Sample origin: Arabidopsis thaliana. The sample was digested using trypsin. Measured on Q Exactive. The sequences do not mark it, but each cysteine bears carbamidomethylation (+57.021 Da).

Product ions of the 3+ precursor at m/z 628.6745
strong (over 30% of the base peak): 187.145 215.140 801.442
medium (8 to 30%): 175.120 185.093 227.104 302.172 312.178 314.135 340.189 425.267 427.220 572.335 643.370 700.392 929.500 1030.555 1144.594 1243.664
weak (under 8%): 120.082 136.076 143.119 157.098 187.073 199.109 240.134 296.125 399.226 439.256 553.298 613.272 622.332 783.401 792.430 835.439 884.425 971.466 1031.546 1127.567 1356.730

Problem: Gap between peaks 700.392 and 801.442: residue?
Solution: The gap amounts to 101.050; the matching residue is threonine (T) at residue mass 101.048.

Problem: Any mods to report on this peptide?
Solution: Negative.

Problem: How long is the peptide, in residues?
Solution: 17 residues in total.

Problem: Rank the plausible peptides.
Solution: TLSPEIVNTQTGAFLHR
How sure: firm

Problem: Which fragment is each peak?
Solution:
* 175.120 = y1 +R
* 312.178 = y2 +H
* 425.267 = y3 +L
* 572.335 = y4 +F
* 643.370 = y5 +A
* 700.392 = y6 +G
* 801.442 = y7 +T
* 929.500 = y8 +Q
* 1030.555 = y9 +T
* 1144.594 = y10 +N
* 1243.664 = y11 +V
* 622.332 = y11++
* 1356.730 = y12 +I
* 835.439 = y15++ +SPE
* 215.140 = b2 +TL
* 302.172 = b3 +S
* 399.226 = b4 +P
* 1127.567 = y10-NH3
* 783.401 = y14-NH3++
* 187.145 = a2
* 157.098 = int SP-CO
* 185.093 = int SP
* 199.109 = int PE-CO
* 227.104 = int PE
* 296.125 = int SPE-H2O
* 314.135 = int SPE
* 340.189 = int PEI
* 427.220 = int LSPE
* 439.256 = int PEIV
* 553.298 = int PEIVN
* 120.082 = imm F

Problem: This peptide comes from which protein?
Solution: Protein CDI (CDI, Q9XIP8), residues 166 to 182; the same sequence is also encoded elsewhere (other genes: 1).